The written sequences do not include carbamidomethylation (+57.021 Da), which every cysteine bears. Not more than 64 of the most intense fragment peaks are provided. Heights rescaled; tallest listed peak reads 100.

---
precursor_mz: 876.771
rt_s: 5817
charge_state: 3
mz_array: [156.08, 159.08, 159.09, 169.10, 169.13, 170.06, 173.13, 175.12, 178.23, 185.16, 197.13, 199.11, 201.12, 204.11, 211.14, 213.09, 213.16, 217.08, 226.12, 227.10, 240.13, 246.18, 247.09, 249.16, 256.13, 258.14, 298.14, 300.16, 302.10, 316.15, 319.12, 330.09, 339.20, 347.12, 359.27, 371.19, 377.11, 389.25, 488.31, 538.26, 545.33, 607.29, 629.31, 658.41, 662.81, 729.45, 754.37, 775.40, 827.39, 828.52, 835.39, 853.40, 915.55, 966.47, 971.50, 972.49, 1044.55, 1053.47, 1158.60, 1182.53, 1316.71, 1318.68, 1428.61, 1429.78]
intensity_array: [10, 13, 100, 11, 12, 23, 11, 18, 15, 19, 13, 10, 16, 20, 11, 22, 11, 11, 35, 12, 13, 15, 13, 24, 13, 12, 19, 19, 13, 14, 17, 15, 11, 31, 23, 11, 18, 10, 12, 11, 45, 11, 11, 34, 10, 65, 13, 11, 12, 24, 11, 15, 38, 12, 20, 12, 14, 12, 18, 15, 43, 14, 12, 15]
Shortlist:
#1 WCTDVFDKFISADQSVALGELVK (firm)
Elemental formula: C119H182N28O37S
Theoretical neutral mass: 2627.2941 Da
Explained intensity: 48%
Neutral mass: 2627.291 Da
Stretches of unproven order: W1-C2, T3-F9, S11-Q14, V22-K23
Fragment annotation:
159.09: immonium W
240.13: internal SVA-H2O
246.18: y2
258.14: internal SVA
298.14: internal TDV-H2O
300.16: internal LGE
316.15: internal TDV
319.12: a2
347.12: b2
359.27: y3
371.19: internal ALGE
377.11: internal CTD
488.31: y4
545.33: y5
658.41: y6
729.45: y7
828.52: y8
915.55: y9
1316.71: y13
1429.78: y14

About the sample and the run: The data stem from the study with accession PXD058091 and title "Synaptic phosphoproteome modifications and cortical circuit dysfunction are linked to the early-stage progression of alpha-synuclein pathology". The sample under study is from Mus musculus. Sample conditions: strain: C57; material: sensorimotor cortex homogenate; treatment: monomeric alpha-synuclein (control); time: 3 months post-injection; extract: phosphopeptide enrichment (PolyMAC). The protein sample was treated with trypsin for digestion. The instrument was Orbitrap Fusion Lumos, and the fragmentation method was HCD.